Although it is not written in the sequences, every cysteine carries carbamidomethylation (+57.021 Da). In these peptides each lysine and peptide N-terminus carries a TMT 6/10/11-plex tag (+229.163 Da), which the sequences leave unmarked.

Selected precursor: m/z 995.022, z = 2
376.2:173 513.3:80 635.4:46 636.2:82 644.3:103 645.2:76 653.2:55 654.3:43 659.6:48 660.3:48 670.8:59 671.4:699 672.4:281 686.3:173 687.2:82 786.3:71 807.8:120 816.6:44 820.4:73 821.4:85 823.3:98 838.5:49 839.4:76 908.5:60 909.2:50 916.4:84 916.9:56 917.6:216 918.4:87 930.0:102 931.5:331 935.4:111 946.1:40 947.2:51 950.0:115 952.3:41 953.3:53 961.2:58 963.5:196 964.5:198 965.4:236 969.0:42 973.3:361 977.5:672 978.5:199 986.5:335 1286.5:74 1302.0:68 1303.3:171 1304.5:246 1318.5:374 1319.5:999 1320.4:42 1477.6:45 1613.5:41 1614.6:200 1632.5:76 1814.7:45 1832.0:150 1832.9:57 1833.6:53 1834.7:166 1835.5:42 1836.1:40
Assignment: ATQRPPYCDGTHK 0.99
Modifications: only the fixed ones
Molecular formula: C80[13C]8H139N23[15N]2O25S
Matched intensity: 24%
Protein match: CDGSH iron-sulfur domain-containing protein 3, mitochondrial (Cisd3, B1AR13)
Precursor neutral mass: 1988.029 Da
Assigned peaks: 376.2 y1, 653.2 y4-H2O, 671.4 y4, 672.4 y4 M+1, 686.3 b4, 687.2 b4 M+1, 786.3 y5, 1286.5 y9-NH3, 1303.3 y9, 1318.5 b9, 1613.5 b12

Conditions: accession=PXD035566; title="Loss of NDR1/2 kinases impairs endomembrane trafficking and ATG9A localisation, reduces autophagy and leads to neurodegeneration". Derived from Mus musculus. Hippocampus lysis, trypsin digestion, TMT 10-plex labelling, pooling, C18 cleanup, sequential TiO2/Fe-NTA phosphoenrichment (flow-through for total proteome), high-pH reversed-phase fractionation; DDA on Orbitrap Eclipse with HCD MS2 or SPS MS3. Conditions of this sample: strain: C57BL/6J background; material: hippocampus; time: postnatal day 20; extract: total proteome (phospho-enrichment flow-through), high-pH reversed-phase fraction; tmt mix: 5 control and 5 Ndr1/2 double knockout hippocampi; fraction: high-pH fraction 4. The digest was prepared with trypsin. The mass spectrometer used was Orbitrap Eclipse, with CID as the fragmentation method. Fragment tolerance: 0.5 m/z.